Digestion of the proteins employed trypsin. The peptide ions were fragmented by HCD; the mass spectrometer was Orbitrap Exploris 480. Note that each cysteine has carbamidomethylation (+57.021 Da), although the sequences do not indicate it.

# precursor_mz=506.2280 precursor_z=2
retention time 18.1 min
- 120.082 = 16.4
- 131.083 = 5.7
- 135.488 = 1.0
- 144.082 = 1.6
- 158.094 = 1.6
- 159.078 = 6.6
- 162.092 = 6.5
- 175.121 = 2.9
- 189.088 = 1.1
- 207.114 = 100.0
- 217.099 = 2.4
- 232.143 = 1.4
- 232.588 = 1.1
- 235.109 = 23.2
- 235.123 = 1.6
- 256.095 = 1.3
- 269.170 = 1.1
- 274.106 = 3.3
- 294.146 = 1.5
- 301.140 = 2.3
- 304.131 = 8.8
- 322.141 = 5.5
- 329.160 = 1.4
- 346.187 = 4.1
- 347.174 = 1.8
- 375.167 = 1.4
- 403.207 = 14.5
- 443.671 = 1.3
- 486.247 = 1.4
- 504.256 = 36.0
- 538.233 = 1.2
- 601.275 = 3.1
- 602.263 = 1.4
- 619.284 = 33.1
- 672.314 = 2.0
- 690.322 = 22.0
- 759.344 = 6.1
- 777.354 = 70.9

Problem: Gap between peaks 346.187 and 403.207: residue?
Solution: The peaks are 57.020 apart, matching glycine (G) with residue mass 57.021.

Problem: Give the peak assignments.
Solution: 175.12 y1 +R; 232.14 y2 +G; 346.19 y4 +GG; 403.21 y5 +G; 504.26 y6 +T; 619.28 y7 +D; 690.32 y8 +A; 777.35 y9 +S; 235.11 b2 +SF; 322.14 b3 +S; 158.09 y1-NH3; 329.16 y4-NH3; 486.25 y6-H2O; 601.28 y7-H2O; 602.26 y7-NH3; 301.14 y7-H2O++; 672.31 y8-H2O; 759.34 y9-H2O; 217.10 b2-H2O; 304.13 b3-H2O; 375.17 b4-H2O; 207.11 a2; 294.15 a3; 131.08 int(SA-CO); 159.08 int(SA); 256.10 int(SAD-H2O); 274.11 int(SAD); 120.08 immonium F

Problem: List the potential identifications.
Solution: SFSADTGGGGR - 0.99